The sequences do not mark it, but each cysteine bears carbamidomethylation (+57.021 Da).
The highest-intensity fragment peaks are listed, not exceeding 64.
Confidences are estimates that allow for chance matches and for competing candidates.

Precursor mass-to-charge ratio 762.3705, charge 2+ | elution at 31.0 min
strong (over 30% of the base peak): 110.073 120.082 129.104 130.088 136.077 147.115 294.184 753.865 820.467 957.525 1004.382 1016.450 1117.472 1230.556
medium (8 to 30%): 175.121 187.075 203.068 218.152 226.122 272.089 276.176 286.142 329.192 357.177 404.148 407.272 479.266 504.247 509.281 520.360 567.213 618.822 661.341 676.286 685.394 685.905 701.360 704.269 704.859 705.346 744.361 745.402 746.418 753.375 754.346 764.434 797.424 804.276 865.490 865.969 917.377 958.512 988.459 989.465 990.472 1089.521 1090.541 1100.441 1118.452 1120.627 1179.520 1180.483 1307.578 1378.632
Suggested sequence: DSSNYHGQDLLFK
P(correct): 99%
Other candidates: none close
Elemental formula: C67H98N18O23
Calculated monoisotopic mass: 1522.7052 Da
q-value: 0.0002
Source protein: Melanotransferrin (MELTF, P08582)
Position in protein: 662-674
Species: Homo sapiens
Peptide ends: one end was not made by the enzyme
Residues whose order the peaks leave open: S3-N4, G7-D9
Peak identities: 110.073 -> immonium H | 120.082 -> immonium F | 129.104 -> y1-H2O+ | 130.088 -> y1-NH3+ | 136.077 -> immonium Y | 147.115 -> y1+ | 203.068 -> b2+ | 272.089 -> b3-H2O+ | 276.176 -> y2-H2O+ | 294.184 -> y2+ | 404.148 -> b4+ | 407.272 -> y3+ | 479.266 -> y8++ | 520.360 -> y4+ | 567.213 -> b5+ | 661.341 -> y11++ | 704.269 -> b6+ | 704.859 -> y12++ | 746.418 -> y6-NH3+ | 753.375 -> prec-H2O++ | 753.865 -> prec-NH3++ | 820.467 -> y7+ | 957.525 -> y8+ | 1004.382 -> b9+ | 1100.441 -> b10-NH3+ | 1117.472 -> b10+ | 1230.556 -> b11+

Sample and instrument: Sample origin: Homo sapiens. Experimental condition: strain: HK-2; material: cells; treatment: sodium oxalate. Proteins were digested with trypsin. Spectra were acquired by HCD fragmentation; the instrument was Q Exactive.